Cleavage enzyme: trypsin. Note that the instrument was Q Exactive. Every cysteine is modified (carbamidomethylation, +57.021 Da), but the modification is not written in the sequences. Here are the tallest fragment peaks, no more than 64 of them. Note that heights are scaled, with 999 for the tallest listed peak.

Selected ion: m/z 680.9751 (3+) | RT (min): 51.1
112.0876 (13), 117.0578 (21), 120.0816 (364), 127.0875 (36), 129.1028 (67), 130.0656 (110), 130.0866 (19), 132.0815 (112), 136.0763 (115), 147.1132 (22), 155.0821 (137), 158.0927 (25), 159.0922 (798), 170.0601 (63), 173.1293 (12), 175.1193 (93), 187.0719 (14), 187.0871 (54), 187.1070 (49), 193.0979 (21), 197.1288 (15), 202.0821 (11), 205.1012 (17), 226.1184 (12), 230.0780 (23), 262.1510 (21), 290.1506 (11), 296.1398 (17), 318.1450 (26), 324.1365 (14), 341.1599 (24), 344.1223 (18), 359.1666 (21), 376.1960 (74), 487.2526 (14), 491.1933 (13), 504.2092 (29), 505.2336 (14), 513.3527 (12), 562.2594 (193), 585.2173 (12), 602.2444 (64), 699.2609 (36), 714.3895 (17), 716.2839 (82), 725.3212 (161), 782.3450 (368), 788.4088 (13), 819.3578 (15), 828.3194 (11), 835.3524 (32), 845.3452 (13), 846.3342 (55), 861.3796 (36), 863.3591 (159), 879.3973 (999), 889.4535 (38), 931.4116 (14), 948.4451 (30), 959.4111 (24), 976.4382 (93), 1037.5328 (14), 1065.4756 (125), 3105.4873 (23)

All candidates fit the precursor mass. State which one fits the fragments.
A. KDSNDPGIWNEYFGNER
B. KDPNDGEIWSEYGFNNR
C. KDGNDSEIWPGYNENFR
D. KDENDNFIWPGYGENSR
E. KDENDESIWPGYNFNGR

KDENDNFIWPGYGENSR, labeled D.

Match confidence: 99%
Fragment ions: 112.0876 = imm. R-NH3 | 120.0816 = imm. F | 127.0875 = int(PG-CO) | 136.0763 = imm. Y | 155.0821 = int(PG) | 158.0927 = y1-NH3 | 159.0922 = imm. W | 175.1193 = y1 | 187.0719 = int(GE) | 187.0871 = b3(2+) | 202.0821 = int(NS) | 226.1184 = b2-H2O | 230.0780 = int(ND) | 262.1510 = y2 | 318.1450 = int(PGY) | 341.1599 = int(WPG) | 344.1223 = int(NDN) | 359.1666 = y3-NH3 | 376.1960 = y3 | 504.2092 = int(PGYGE) | 505.2336 = y4 | 562.2594 = y5 | 585.2173 = b5-NH3 | 602.2444 = b5 | 699.2609 = b6-NH3 | 716.2839 = b6 | 725.3212 = y6 | 782.3450 = y7 | 845.3452 = b7-H2O | 846.3342 = b7-NH3 | 861.3796 = y8-H2O | 863.3591 = b7 | 879.3973 = y8 | 948.4451 = a8 | 959.4111 = b8-NH3 | 976.4382 = b8 | 1065.4756 = y9